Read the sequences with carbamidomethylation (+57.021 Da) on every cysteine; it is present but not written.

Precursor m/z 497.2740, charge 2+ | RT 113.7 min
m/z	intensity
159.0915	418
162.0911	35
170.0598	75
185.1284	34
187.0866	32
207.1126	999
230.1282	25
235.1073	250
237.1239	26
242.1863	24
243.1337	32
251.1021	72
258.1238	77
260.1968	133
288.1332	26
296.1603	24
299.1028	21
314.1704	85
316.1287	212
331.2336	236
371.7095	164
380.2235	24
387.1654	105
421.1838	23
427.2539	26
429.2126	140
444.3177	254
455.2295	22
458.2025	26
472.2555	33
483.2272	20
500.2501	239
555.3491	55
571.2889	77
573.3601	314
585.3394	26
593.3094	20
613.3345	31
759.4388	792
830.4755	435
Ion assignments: 260.1968 y2+ +LK, 331.2336 y3+ +A, 444.3177 y4+ +I, 573.3601 y5+ +E, 759.4388 y6+ +W, 380.2235 y6++, 830.4755 y7+ +A, 235.1073 b2+ +YA, 421.1838 b3+ +W, 242.1863 y2-H2O+, 555.3491 y5-H2O+, 371.7095 y6-NH3++, 207.1126 a2+, 185.1284 IA internal, 230.1282 AW-CO internal, 243.1337 EI internal, 258.1238 AW internal, 288.1332 WE-CO internal, 296.1603 EIA-H2O internal, 314.1704 EIA internal, 316.1287 WE internal, 387.1654 AWE internal, 427.2539 EIAL internal, 429.2126 WEI internal, 500.2501 AWEI internal, 159.0915 Imm-W
Assignment: YAWEIALK, probability 99%
Calculated monoisotopic mass: 992.5331 Da
Explained intensity: 91%
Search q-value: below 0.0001
Organism: Aquifex aeolicus
Measured neutral mass: 992.533 Da

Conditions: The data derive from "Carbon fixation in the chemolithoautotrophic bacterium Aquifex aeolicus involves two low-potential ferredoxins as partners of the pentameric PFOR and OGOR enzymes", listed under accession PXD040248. This sample is of Aquifex aeolicus origin. Experimental condition: strain: VF5; material: cells; medium: SME mineral medium with thiosulfate under H2/CO2; time: late exponential phase; extract: total protein extract (5% SDS), S-Trap digestion. Proteolysis was carried out with trypsin. Fragment spectra were generated by HCD and measured on Q Exactive.